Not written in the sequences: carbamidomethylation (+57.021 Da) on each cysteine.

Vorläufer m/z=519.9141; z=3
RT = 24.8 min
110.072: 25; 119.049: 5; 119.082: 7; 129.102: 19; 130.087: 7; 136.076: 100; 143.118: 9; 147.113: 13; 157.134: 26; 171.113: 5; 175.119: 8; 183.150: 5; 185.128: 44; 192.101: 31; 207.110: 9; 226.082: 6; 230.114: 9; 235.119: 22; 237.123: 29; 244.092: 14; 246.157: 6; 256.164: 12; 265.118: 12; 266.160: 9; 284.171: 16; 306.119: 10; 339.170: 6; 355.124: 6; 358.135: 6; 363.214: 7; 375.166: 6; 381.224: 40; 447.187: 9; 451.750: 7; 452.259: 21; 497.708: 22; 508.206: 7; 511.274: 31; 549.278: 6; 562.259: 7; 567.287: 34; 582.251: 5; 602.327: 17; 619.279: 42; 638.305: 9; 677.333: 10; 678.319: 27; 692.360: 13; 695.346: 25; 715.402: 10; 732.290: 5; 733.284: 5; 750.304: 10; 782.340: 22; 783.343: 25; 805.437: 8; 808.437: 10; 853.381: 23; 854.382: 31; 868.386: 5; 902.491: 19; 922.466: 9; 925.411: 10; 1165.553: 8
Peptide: YTQDQNLQDAPHK - confident
Formula: C66H100N20O24; Monoisotopic mass: 1556.7219 Da; Precursor mass error: -0.9 ppm; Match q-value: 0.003; Protein: Glyceraldehyde-3-phosphate dehydrogenase (RAM_14220, A0A9R0NVE4); Organism: Amycolatopsis mediterranei; Peptide ends: one end was not made by the enzyme
Labelled peaks: Imm-Y = 136.076 | y3+ = 381.224 | y5+ = 567.287 | a2+ = 237.123 | y6-NH3+ = 678.319 | Imm-H = 110.072 | y6+ = 695.346 | int PH = 235.119 | y4+ = 452.259 | y1-H2O+ = 129.102 | y2+ = 284.171 | int QD = 244.092 | y1+ = 147.113 | b2+ = 265.118 | b6+ = 750.304 | y6-H2O+ = 677.333 | y7+ = 808.437 | int TQ = 230.114 | y2-H2O+ = 266.160 | y11-H2O++ = 638.305 | y8+ = 922.466 | y10+ = 1165.553 | y1-NH3+ = 130.087 | b4+ = 508.206 | y3-H2O+ = 363.214 | y6-H2O++ = 339.170 | b3-H2O+ = 375.166 | int DQN = 358.135 | y5-H2O+ = 549.278 | b6-NH3+ = 733.284 | b6-H2O+ = 732.290

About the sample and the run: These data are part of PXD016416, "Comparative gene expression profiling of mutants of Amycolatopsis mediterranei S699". The specimen is from Amycolatopsis mediterranei S699. Conditions of this sample: material: cells. The digestion used trypsin. Instrument | Q Exactive.